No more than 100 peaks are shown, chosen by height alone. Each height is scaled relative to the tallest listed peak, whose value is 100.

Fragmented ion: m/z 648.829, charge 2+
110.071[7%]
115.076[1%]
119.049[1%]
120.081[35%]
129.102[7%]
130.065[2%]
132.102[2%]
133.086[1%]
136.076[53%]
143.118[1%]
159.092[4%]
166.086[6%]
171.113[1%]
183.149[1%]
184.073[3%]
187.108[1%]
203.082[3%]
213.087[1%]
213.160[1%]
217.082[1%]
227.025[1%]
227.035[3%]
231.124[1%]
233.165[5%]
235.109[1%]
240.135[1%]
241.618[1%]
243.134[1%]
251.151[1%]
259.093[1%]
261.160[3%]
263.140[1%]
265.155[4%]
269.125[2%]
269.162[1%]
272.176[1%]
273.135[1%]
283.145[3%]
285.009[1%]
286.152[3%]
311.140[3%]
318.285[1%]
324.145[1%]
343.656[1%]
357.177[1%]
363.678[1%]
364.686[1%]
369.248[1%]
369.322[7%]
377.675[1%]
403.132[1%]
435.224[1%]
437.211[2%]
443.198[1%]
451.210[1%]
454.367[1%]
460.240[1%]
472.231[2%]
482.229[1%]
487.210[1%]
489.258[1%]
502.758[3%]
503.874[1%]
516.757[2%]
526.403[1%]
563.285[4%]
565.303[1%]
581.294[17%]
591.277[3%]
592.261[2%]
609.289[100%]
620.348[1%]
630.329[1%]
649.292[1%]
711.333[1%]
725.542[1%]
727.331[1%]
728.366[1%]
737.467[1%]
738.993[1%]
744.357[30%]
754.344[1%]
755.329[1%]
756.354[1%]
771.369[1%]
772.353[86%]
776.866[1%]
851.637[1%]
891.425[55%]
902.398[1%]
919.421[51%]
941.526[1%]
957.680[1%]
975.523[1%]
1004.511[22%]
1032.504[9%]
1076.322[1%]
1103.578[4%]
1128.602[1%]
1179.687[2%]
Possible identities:
- ERWHYFLVF - 99%
Calculated monoisotopic mass: 1295.6451 Da
Share of listed intensity explained: 85%
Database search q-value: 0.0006
Protein match: Histone acetyltransferase type B catalytic subunit (HAT1, O14929)
Protein's organism: Homo sapiens
Measured neutral mass: 1295.643 Da
Fragment assignments:
- b4, 609.289
- b5, 772.353
- a6, 891.425
- imm Y, 136.076
- b6, 919.421
- imm F, 120.081
- a5, 744.357
- a7, 1004.511
- a4, 581.294
- b7, 1032.504
- imm H, 110.071
- y1, 166.086
- int(FL-CO), 233.165
- imm W, 159.092
- y2, 265.155
- b4-H2O, 591.277
- int(YF-CO), 283.145
- b2, 286.152
- int(YF), 311.140
- int(FL), 261.160
- b4-NH3, 592.261
- b7^2+, 516.757
- b2-NH3, 269.125
- b3, 472.231
- int(WHY), 487.210
- b5-H2O^2+, 377.675
- b6-H2O^2+, 451.210
- b5-NH3, 755.329
- int(LV), 213.160
- b5-H2O, 754.344
- int(WH), 324.145
- b6-NH3, 902.398

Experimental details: The sample analysed here came from Homo sapiens. Recorded for this sample: material: lung tumor tissue; clinical group: non-small cell lung carcinoma; extract: MHC class I immunoprecipitation (W6/32), eluted peptides. No protease was added before measurement. Data were collected on orbitrap.